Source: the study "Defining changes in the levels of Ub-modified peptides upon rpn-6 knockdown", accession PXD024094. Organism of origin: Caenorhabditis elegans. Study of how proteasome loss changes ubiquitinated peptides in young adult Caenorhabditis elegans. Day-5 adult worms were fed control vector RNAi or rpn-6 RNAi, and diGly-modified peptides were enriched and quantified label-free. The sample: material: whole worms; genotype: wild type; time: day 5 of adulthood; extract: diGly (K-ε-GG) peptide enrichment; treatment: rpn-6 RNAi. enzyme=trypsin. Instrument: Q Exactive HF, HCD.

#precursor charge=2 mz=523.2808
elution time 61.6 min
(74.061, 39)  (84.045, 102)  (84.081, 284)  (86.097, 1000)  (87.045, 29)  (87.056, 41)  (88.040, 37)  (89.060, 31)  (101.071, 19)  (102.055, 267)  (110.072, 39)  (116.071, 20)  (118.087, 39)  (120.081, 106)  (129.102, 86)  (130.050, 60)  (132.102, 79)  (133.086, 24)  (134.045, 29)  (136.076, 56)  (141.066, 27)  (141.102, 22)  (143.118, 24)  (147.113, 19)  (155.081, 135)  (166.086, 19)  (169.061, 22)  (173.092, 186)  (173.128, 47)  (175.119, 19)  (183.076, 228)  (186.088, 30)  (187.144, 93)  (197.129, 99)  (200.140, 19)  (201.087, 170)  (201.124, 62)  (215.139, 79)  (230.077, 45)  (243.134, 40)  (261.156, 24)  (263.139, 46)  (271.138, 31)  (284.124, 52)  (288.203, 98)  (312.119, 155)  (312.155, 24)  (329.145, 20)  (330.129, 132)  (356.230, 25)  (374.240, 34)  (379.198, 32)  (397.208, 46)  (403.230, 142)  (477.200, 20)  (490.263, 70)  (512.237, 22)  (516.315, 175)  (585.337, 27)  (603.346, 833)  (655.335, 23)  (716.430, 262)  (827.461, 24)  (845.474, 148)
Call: EAEISLDRL
Conf.: confident, 99%
Elemental formula: C44H76N12O17 | Theoretical neutral mass: 1044.5451 Da | Mass error: +1.8 ppm | Matched intensity: 69% | Protein: Protein unc-87 (unc-87, P37806) | Position in protein: 557-565 | Order not fixed by the main ion series: E1-A2
Annotation: 84.045 imm(E-H2O); 86.097 imm(L/I); 88.040 imm(D); 102.055 a1; 132.102 y1; 173.092 a2; 173.128 IS-CO internal; 183.076 b2-H2O; 201.087 b2; 201.124 IS internal; 215.139 EI-CO internal; 243.134 EI internal; 288.203 y2; 312.119 b3-H2O; 330.129 b3; 403.230 y3; 512.237 b5-H2O; 516.315 y4; 585.337 y5-H2O; 603.346 y5; 716.430 y6; 827.461 y7-H2O; 845.474 y7